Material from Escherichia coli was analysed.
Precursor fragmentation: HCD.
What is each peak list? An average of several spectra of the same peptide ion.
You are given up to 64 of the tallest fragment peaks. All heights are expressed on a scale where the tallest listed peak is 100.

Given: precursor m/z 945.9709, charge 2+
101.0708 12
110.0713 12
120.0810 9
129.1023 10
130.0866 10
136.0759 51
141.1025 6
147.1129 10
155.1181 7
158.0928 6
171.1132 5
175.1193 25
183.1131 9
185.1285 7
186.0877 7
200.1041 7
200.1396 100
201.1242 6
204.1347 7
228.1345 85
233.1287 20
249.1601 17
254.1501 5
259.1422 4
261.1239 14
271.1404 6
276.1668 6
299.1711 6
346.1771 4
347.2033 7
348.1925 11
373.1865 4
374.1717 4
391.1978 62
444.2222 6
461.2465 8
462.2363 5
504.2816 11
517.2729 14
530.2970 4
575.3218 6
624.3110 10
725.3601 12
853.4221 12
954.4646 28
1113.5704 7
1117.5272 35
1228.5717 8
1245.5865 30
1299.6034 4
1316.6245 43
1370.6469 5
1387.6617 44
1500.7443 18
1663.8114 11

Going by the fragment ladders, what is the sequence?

At charge 2+, a precursor m/z of 945.9709 gives a neutral mass of 1889.927 Da.

y series | from C-terminus | start H2O + H+ (19.018):
y1 175.1193: +156.1015 = R
y2 276.1668: +101.0475 = T
y3 347.2033: +71.0365 = A
y4 461.2465: +114.0432 = N
y5 624.3110: +163.0645 = Y
y6 725.3601: +101.0491 = T
y7 853.4221: +128.0620 = Q
y8 954.4646: +101.0425 = T
y9 1117.5272: +163.0626 = Y
y10 1245.5865: +128.0593 = Q
y11 1316.6245: +71.0380 = A
y12 1387.6617: +71.0372 = A
y13 1500.7443: +113.0826 = L/I
y14 1663.8114: +163.0671 = Y
How far from the last y ion to MH+? 227.12 = a gap consistent with A + R, or L/I + N, or Q + V

From the N-terminus, the b series, with one proton (1.007) as its origin:
b2 228.1345: +227.1272 = a gap consistent with A + R, or L/I + N, or Q + V
b3 391.1978: +163.0633 = Y
b4 504.2816: +113.0838 = L/I
b5 575.3218: +71.0402 = A

These steps get as far as [gap 227.1272]YLAAQYTQTYNATR, leaving the gaps open. L = Leu or Ile.

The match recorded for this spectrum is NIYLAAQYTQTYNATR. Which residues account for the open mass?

227.1272: NI, 227.127 by calculation
The peptide's calculated mass is 1889.927 Da.

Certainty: secure, 99%
Identified fragments: 101.0708 (imm. Q) | 136.0759 (imm. Y) | 158.0928 (y1-NH3) | 175.1193 (y1) | 185.1285 (int LA) | 186.0877 (int NA) | 200.1041 (int AQ) | 200.1396 (a2) | 228.1345 (b2) | 259.1422 (y2-NH3) | 271.1404 (int AAQ) | 276.1668 (y2) | 347.2033 (y3) | 348.1925 (int YLA) | 373.1865 (b3-H2O) | 374.1717 (b3-NH3) | 391.1978 (b3) | 444.2222 (y4-NH3) | 461.2465 (y4) | 504.2816 (b4) | 575.3218 (b5) | 624.3110 (y5) | 725.3601 (y6) | 853.4221 (y7) | 954.4646 (y8) | 1117.5272 (y9) | 1228.5717 (y10-NH3) | 1245.5865 (y10) | 1299.6034 (y11-NH3) | 1316.6245 (y11) | 1370.6469 (y12-NH3) | 1387.6617 (y12) | 1500.7443 (y13) | 1663.8114 (y14)